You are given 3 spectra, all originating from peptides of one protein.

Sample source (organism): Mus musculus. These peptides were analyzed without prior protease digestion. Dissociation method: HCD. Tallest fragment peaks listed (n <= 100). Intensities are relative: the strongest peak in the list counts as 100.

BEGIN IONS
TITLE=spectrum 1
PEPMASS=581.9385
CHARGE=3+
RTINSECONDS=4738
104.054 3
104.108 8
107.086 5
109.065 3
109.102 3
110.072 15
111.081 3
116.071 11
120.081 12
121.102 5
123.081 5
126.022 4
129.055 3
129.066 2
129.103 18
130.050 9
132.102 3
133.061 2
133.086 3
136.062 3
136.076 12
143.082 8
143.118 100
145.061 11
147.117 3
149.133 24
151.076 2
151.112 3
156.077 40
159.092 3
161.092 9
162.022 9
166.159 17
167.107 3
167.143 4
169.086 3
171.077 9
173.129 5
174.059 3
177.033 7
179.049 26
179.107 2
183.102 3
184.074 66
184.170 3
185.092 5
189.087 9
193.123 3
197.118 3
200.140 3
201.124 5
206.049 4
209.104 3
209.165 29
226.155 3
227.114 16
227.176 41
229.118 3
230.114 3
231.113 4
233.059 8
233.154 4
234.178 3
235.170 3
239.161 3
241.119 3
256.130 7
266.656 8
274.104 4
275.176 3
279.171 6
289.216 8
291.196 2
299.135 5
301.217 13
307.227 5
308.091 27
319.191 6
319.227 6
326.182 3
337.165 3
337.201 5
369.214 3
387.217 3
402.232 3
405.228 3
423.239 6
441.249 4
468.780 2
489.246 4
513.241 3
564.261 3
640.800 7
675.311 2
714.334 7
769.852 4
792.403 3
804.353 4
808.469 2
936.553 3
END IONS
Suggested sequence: STQFGGYAKEADYVAH
Estimated probability: 0.99
Assignments:
156.077 → y1
227.114 → y2
110.072 → immonium H
120.081 → immonium F
136.076 → immonium Y
161.092 → a2
171.077 → b2-H2O
189.087 → b2
714.334 → y13^2+
640.800 → y12^2+
299.135 → b3-H2O
804.353 → y7
769.852 → y14-NH3^2+
489.246 → y4
209.104 → y2-H2O
326.182 → y3
675.311 → y6

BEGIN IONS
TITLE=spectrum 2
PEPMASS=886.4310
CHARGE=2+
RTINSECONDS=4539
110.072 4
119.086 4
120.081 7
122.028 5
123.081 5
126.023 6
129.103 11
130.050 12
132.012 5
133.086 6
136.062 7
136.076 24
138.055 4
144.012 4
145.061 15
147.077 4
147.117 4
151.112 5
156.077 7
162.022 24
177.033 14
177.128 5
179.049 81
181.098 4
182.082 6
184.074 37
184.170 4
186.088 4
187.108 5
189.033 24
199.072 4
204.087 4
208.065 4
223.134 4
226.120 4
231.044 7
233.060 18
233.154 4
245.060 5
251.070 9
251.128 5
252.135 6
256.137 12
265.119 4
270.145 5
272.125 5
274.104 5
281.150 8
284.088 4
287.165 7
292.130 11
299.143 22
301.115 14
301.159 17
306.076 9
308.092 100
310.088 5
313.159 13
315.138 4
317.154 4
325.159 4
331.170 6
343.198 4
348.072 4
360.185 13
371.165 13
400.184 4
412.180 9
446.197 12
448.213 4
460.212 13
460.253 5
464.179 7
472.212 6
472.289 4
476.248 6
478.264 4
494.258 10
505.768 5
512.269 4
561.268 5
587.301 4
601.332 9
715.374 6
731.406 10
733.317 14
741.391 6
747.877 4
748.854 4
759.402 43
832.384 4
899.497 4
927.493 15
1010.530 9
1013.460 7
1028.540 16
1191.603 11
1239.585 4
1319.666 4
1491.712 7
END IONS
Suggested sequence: RTTLEGTPATYQGDVY
Estimated probability: 0.99
Assignments:
759.402 → b7
136.076 → immonium Y
1028.540 → b10
927.493 → b9
1191.603 → b11
731.406 → a7
601.332 → b5
1010.530 → b10-H2O
281.150 → y2
1013.460 → y9
1491.712 → b14
182.082 → y1
741.391 → b7-H2O
505.768 → b10-H2O^2+
899.497 → a9
1319.666 → b12
587.301 → b11-H2O^2+
472.289 → b4

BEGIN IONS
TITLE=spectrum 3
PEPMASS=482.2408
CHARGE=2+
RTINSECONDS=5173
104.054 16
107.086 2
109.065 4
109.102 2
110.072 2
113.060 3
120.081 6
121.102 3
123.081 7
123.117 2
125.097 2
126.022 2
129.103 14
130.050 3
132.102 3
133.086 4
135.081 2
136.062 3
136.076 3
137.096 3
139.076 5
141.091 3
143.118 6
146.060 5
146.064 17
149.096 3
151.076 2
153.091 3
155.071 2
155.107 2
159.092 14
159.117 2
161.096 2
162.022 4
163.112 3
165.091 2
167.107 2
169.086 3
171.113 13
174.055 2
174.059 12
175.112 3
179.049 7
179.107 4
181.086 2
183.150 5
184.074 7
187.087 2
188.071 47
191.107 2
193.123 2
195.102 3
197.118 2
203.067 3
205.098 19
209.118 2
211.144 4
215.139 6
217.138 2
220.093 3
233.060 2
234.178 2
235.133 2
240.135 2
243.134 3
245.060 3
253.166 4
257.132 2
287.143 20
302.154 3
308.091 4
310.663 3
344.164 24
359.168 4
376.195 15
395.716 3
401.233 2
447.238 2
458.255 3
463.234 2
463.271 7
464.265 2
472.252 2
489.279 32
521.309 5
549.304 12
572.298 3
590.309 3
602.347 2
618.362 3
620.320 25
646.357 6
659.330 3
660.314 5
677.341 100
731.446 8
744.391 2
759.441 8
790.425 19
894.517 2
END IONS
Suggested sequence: (ac)-MLGMIRNS
Estimated probability: 0.99
Assignments:
677.341 → y6
489.279 → y4
620.320 → y5
344.164 → b3
287.143 → b2
790.425 → y7
146.064 → a1
104.054 → immonium M
376.195 → y3
171.113 → int(LG)
174.059 → b1
143.118 → int(LG-CO)
660.314 → y6-NH3
359.168 → y3-NH3
458.255 → int(GMIR)
310.663 → y5^2+
302.154 → y5-NH3^2+
220.093 → y2
659.330 → y6-H2O
395.716 → y7^2+
203.067 → y2-NH3
472.252 → y4-NH3
401.233 → int(MIR)
744.391 → b6

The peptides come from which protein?
Heme-binding protein 1 (Hebp1, Q9R257).

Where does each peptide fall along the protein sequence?
MLGMIRNS (1-8), STQFGGYAKEADYVAH (132-147), RTTLEGTPATYQGDVY (152-167).

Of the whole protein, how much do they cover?
Residue count: 40 covered of 190 total (21%).